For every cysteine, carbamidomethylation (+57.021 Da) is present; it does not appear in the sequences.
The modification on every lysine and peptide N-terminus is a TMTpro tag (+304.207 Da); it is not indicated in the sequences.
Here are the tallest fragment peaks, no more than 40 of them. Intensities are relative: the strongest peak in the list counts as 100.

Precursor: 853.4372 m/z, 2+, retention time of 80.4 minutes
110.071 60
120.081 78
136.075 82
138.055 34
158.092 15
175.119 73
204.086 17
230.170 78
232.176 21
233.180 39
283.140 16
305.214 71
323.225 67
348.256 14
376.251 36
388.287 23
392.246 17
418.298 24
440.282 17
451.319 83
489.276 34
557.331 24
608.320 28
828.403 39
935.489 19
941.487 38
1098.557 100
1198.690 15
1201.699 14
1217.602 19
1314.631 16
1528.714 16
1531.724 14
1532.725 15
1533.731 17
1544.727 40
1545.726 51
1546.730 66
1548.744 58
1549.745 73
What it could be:
1) STDYGIFQ[Deamidated]INSR (confident)
Modified residues: deamidation on Q8
Chemical formula: C69[13C]7H117N17[15N]2O25
Theoretical neutral mass: 1704.8644 Da
Mass error: -2.6 ppm
Bonds covered: 7 of 11
Observed mass: 1704.860 Da
Order taken from the database: T2-D3, F7-Q8, I9-S11
Fragment assignments: y1+ (175.119) | y4+ (489.276) | y8+ (935.489) | y9+ (1098.557) | y11+ (1314.631) | b1+ (392.246) | b3+ (608.320) | b5+ (828.403) | b6+ (941.487) | b8+ (1217.602) | y1-NH3+ (158.092) | immonium F (120.081) | immonium Y (136.075) | whole tag (305.214)

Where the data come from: The sample under study is from Homo sapiens. enzyme=trypsin. Instrument: Orbitrap Exploris 480; fragmentation: HCD.